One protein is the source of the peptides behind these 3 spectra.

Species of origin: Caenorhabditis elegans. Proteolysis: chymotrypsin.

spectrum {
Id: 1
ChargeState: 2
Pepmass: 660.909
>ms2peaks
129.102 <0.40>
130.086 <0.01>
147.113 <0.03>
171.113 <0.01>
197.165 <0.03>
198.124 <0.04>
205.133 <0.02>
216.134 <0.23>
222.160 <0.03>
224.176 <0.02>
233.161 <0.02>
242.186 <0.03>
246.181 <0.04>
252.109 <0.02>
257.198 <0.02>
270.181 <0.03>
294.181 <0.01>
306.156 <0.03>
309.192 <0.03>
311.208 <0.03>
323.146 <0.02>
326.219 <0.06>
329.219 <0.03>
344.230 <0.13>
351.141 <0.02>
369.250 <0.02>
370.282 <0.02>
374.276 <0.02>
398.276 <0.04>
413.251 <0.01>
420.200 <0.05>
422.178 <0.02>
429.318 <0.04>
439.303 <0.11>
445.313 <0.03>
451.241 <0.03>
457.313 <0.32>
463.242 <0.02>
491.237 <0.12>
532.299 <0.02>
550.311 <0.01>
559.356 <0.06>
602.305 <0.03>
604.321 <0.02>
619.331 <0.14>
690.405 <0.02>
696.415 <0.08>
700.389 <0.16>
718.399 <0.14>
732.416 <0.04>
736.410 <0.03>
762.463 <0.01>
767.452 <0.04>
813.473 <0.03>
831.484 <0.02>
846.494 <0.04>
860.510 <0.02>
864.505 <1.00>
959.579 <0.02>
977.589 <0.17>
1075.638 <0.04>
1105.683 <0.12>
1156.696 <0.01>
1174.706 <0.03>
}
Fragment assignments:
147.113 → y1
246.181 → y2
374.276 → y3
445.313 → y4
559.356 → y5
696.415 → y6
767.452 → y7
864.505 → y8
977.589 → y9
1105.683 → y10
216.134 → b2
344.230 → b3
457.313 → b4
762.463 → b7
1075.638 → b10
1174.706 → b11
129.102 → y1-H2O
130.086 → y1-NH3
198.124 → b2-H2O
326.219 → b3-H2O
439.303 → b4-H2O
1156.696 → b11-H2O
429.318 → a4
242.186 → int(KI)
252.109 → int(HN)
257.198 → int(KK)
306.156 → int(PAH)
323.146 → int(AHN)
370.282 → int(KKI)
413.251 → int(NAKV)
420.200 → int(PAHN)
451.241 → int(HNAK)
491.237 → int(PAHNA)
619.331 → int(PAHNAK)
Proposed peptide: SKKIPAHNAKVK
Match confidence: near certain

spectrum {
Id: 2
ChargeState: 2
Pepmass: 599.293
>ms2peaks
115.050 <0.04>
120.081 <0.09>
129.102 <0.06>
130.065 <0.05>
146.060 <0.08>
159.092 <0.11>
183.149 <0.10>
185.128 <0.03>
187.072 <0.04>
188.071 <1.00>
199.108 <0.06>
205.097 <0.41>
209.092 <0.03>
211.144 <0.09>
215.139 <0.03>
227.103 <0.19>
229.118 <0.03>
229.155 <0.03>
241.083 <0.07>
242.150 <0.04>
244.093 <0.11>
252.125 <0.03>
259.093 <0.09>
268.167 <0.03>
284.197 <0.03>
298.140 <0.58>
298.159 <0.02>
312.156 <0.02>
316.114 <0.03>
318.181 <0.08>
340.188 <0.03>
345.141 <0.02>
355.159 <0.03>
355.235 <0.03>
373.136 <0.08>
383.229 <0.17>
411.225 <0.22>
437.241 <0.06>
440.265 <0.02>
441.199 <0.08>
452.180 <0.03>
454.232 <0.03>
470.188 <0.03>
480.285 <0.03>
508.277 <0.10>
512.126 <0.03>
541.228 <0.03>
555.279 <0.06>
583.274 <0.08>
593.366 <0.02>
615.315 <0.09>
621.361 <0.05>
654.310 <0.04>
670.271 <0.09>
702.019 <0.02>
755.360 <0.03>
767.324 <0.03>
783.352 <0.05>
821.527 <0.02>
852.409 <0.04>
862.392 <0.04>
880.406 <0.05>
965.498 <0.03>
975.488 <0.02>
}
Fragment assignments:
205.097 → y1
318.181 → y2
615.315 → y5
115.050 → b2
244.093 → b3
373.136 → b4
470.188 → b5
583.274 → b6
880.406 → b9
452.180 → b5-H2O
862.392 → b9-H2O
345.141 → a4
555.279 → a6
852.409 → a9
298.140 → int(PEA)
316.114 → int(GEE)
340.188 → int(EPL)
411.225 → int(LPEA)
437.241 → int(EPLP)
508.277 → int(PLPEA)
621.361 → int(PLPEAI)
159.092 → imm. W
Proposed peptide: GGEEPLPEAIW
Match confidence: near certain

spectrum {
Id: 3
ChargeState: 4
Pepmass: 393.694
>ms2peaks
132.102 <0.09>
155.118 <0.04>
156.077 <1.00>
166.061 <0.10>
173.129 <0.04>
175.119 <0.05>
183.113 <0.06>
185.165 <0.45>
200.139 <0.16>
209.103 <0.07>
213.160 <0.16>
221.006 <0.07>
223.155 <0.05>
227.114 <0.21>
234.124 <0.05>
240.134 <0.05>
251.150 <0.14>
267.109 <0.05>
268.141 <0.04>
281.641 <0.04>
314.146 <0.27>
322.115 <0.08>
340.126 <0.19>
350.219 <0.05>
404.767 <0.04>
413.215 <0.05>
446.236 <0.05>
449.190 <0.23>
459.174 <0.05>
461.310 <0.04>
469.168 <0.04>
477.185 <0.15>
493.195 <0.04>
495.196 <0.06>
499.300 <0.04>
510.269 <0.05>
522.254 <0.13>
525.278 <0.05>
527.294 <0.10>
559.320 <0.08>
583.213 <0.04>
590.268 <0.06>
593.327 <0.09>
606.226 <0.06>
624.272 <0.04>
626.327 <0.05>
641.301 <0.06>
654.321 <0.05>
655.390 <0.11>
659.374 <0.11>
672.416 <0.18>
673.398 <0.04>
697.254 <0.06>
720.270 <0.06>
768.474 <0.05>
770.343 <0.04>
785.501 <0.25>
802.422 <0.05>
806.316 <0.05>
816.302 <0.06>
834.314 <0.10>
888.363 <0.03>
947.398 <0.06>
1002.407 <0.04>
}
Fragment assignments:
156.077 → y1
227.114 → y2
314.146 → y3
413.215 → y4
641.301 → y7
770.343 → y8
213.160 → b2
802.422 → b7
209.103 → y2-H2O
624.272 → y7-NH3
185.165 → a2
322.115 → int(HSD-H2O)
340.126 → int(HSD)
350.219 → int(VIH)
469.168 → int(SDHE)
477.185 → int(HSDH)
Proposed peptide: LVIHSDHEGGNVSAH
Match confidence: near certain

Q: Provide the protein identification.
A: Probable citrate synthase, mitochondrial (cts-1, P34575).

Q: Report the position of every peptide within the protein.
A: SKKIPAHNAKVK (40-51), GGEEPLPEAIW (112-122), LVIHSDHEGGNVSAH (261-275).

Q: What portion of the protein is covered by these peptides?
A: 38 out of 468 residues (8%).